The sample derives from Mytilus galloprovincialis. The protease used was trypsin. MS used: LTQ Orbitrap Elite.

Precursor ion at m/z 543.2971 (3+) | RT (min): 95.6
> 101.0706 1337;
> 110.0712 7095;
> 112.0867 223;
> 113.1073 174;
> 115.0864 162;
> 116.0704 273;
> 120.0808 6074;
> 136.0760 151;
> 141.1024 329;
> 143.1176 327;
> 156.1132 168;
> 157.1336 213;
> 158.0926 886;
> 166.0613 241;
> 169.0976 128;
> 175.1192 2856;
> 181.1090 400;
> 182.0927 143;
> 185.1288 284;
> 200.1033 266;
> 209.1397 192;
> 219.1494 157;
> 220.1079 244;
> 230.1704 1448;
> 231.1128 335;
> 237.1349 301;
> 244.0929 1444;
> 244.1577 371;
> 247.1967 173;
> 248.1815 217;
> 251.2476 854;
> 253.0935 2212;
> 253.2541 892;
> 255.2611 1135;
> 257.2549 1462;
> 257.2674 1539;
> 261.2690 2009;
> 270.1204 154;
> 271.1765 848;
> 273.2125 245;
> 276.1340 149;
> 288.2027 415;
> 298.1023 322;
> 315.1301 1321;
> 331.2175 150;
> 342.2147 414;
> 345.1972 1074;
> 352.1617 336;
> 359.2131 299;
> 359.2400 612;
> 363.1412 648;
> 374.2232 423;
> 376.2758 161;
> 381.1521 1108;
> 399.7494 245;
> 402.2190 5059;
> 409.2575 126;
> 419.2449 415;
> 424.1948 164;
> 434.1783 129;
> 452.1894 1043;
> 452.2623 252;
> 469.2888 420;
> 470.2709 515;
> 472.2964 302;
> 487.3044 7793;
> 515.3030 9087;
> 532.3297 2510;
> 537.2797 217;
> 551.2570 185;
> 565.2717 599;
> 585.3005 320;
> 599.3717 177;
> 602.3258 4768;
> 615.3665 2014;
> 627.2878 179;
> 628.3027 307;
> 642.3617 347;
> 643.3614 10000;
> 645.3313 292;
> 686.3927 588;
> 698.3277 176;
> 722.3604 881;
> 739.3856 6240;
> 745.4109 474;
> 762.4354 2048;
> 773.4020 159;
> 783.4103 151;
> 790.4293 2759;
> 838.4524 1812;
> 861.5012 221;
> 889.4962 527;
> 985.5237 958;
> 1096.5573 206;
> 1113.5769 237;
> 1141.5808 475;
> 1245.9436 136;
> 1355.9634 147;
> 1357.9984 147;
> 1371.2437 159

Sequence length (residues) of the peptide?
Its length is 12 residues.

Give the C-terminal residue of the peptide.
Arginine, i.e. R.

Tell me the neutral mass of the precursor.
1626.869 Da, found by subtracting 1.00728 from the m/z and multiplying the difference by 3.

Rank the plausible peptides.
(tmt)-DGIQFVHDQALR - near certain

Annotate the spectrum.
- b4, 643.3614
- b3, 515.3030
- imm H, 110.0712
- y6, 739.3856
- imm F, 120.0808
- b2, 402.2190
- y5, 602.3258
- y1, 175.1192
- b5, 790.4293
- int HD, 253.0935
- a5, 762.4354
- a4, 615.3665
- y7, 838.4524
- whole tag, 230.1704
- int DQ, 244.0929
- imm Q, 101.0706
- int DQA, 315.1301
- int HDQ, 381.1521
- b1, 345.1972
- int HDQA, 452.1894
- y8, 985.5237
- y1-NH3, 158.0926
- y6-NH3, 722.3604
- y2-NH3, 271.1765
- y3, 359.2400
- b6, 889.4962
- y4-NH3, 470.2709
- b8, 1141.5808
- a2, 374.2232
- y4-H2O, 469.2888
- y2, 288.2027
- y3-NH3, 342.2147
- int VHD, 352.1617
- y5-NH3, 585.3005
- int VH, 237.1349
- int AL, 185.1288
- int QA, 200.1033
- y9, 1113.5769
- imm R-NH3, 112.0867
- a6, 861.5012
- int AL-CO, 157.1336
- y9-NH3, 1096.5573
- int VH-CO, 209.1397
- b5-NH3, 773.4020
- int QF, 276.1340

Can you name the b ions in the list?
b1, b2, b3, b4, b5, b6 and b8.